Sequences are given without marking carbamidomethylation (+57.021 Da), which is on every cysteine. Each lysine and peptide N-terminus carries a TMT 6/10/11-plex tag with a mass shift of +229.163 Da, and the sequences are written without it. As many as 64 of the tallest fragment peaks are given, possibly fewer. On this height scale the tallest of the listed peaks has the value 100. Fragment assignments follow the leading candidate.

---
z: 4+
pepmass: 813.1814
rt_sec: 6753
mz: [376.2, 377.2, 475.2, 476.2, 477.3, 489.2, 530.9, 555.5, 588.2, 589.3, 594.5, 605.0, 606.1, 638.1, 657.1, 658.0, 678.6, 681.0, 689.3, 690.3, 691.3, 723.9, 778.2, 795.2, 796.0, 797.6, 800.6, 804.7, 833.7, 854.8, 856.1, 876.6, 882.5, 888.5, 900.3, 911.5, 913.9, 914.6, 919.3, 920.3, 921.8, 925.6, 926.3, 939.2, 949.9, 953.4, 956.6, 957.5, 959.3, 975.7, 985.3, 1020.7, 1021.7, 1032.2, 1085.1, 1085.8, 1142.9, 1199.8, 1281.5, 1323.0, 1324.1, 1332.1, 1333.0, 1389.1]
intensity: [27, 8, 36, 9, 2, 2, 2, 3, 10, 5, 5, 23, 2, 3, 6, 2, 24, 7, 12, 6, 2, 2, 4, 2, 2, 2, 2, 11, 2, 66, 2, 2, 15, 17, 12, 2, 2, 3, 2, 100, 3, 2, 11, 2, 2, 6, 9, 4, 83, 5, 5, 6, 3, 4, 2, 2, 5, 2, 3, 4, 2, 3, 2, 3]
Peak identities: 376.2 y1; 475.2 y2; 588.2 y3; 689.3 y4; 605.0 b9^2+; 678.6 b10^2+; 900.3 b14^2+; 956.6 b15^2+; 1020.7 b17^2+; 1085.1 b18^2+; 638.1 b4-NH3; 377.2 y1 isotope; 476.2 y2 isotope; 589.3 y3 isotope; 690.3 y4 isotope
Call: DNVPFHGLVFPCSVLGAEDNYTLVK
Chance of being right: 99%
Molecular formula: C143[13C]8H231N33[15N]2O42S
Explained intensity: 31%
Cleavages seen: 10 of 24
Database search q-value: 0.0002
Source protein: Methionine--tRNA ligase, cytoplasmic (Mars1, Q68FL6)
Location: 557-581
Species: Mus musculus

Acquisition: Sampled organism(s): Mus musculus. The digest was prepared with trypsin. MS2 fragmentation method: CID. Expect fragment mass errors of up to 0.5 m/z.